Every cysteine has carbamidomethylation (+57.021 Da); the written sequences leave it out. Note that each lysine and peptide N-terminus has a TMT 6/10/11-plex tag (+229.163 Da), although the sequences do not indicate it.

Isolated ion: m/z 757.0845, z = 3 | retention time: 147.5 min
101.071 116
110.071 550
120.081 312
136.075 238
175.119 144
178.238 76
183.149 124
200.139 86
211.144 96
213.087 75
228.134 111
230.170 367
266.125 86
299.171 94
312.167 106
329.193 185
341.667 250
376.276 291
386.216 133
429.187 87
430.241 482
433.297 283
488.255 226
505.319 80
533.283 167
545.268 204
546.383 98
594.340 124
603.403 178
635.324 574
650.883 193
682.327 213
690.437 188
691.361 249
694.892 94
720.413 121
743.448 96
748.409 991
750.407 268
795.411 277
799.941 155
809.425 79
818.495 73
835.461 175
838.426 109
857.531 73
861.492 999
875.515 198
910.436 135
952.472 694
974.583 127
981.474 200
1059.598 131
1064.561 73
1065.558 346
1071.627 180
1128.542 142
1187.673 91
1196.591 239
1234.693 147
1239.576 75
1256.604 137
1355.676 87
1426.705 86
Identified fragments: 376.276 -> y1 +K | 433.297 -> y2 +G | 546.383 -> y3 +L | 603.403 -> y4 +G | 690.437 -> y5 +S | 818.495 -> y6 +Q | 875.515 -> y7 +G | 974.583 -> y8 +V | 691.361 -> b4 | 838.426 -> b5 +F | 952.472 -> b6 +N | 1065.558 -> b7 +I | 1196.591 -> b8 +M | 1187.673 -> y10-NH3 | 594.340 -> y10-NH3++ | 650.883 -> y11-NH3++ | 228.134 -> int GLG | 101.071 -> Q immonium | 120.081 -> F immonium | 230.170 -> whole tag
Top hit: QGFEFNIMVVGQSGLGK - 99%
Formula: C97[13C]8H167N23[15N]2O28S
Cleavages seen: 13 of 16
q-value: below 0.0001
Organism: Felis catus
Measured neutral mass: 2268.232 Da
Residues the ladder does not order: Q1-E4

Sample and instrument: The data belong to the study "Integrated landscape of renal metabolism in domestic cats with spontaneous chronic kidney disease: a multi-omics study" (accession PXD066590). Origin (species): Felis catus. Recorded for this sample: material: kidney medulla. The proteins had been digested by trypsin. The measurements were made on Orbitrap Fusion Lumos.